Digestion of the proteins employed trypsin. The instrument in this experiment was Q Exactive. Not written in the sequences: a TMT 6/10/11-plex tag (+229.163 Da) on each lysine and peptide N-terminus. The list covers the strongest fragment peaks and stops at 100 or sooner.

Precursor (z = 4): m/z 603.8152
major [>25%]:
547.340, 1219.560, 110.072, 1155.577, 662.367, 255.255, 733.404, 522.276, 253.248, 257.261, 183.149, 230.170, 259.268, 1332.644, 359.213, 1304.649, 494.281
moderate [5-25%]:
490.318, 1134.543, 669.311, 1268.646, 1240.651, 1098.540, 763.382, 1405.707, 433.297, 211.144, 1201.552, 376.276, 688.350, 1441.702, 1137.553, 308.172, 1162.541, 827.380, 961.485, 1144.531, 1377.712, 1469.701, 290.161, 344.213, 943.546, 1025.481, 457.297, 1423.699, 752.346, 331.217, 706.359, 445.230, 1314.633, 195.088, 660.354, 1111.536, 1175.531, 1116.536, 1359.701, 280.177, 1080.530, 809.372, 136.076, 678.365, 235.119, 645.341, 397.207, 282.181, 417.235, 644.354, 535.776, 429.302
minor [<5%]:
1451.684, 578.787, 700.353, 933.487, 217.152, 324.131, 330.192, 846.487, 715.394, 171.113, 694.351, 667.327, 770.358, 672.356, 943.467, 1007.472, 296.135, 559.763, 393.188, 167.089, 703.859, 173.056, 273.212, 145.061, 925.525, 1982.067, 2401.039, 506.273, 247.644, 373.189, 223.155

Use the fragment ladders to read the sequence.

A neutral mass of 2411.232 Da follows from the precursor at m/z 603.8152 with charge 4+.

y series, reading in from the C-terminus, initial value water plus a proton (19.018):
y1 376.276: +357.258 = K(+229.16)
y2 433.297: +57.021 = G
y3 490.318: +57.021 = G
y4 547.340: +57.022 = G
y5 662.367: +115.027 = perhaps D
y6 733.404: +71.037 = A
y7 846.487: +113.083 = L/I
y8 943.546: +97.059 = P
How far from the last y ion to MH+? 1468.69 = a stretch that the mass alone does not identify

b ions, from the N-terminus, starting at a proton (1.007):
b1 359.213: +358.206 = E with the terminal +229.16
b2 522.276: +163.063 = Y
b3 669.311: +147.035 = M(+15.99)
b4 770.358: +101.047 = T
b5 827.380: +57.022 = G
b7 1025.481: +198.101 = a gap that could be P + T
b8 1162.541: +137.060 = H
b9 1219.560: +57.019 = G
b10 1332.644: +113.084 = L/I
b11 1469.701: +137.057 = H

Together the steps give EYM(ox)TG<198.101>HGLHPLA<115.027>GGGK, with each open stretch written as its mass. L is written for L/I.

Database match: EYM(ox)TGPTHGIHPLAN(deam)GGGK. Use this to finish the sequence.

PT weighs 198.100, for the gap of 198.101.
N(deam) weighs 115.027, for the gap of 115.027.
Whole peptide: calculated 2411.231 Da, measured 2411.232.

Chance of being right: 99%
Ions assigned:
376.276 y1
433.297 y2
217.152 y2^2
490.318 y3
547.340 y4
662.367 y5
733.404 y6
846.487 y7
943.546 y8
359.213 b1
522.276 b2
669.311 b3
770.358 b4
827.380 b5
1025.481 b7
1162.541 b8
1219.560 b9
1332.644 b10
1469.701 b11
645.341 y5-NH3
706.359 b4-CH4SO
752.346 b4-H2O
763.382 b5-CH4SO
809.372 b5-H2O
961.485 b7-CH4SO
1007.472 b7-H2O
1098.540 b8-CH4SO
1144.531 b8-H2O
1201.552 b9-H2O
1268.646 b10-CH4SO
1314.633 b10-H2O
1405.707 b11-CH4SO
1451.684 b11-H2O
331.217 a1
494.281 a2
1134.543 a8
1304.649 a10
1441.702 a11
145.061 internal N(deam)G-CO
171.113 internal GI
173.056 internal N(deam)G
183.149 internal PL-CO
195.088 internal HG
211.144 internal PL
235.119 internal HP
282.181 internal PLA
296.135 internal THG
308.172 internal HGI
393.188 internal GPTH
397.207 internal PLAN(deam)
445.230 internal HGIH
506.273 internal PTHGI
110.072 imm H
136.076 imm Y
230.170 whole tag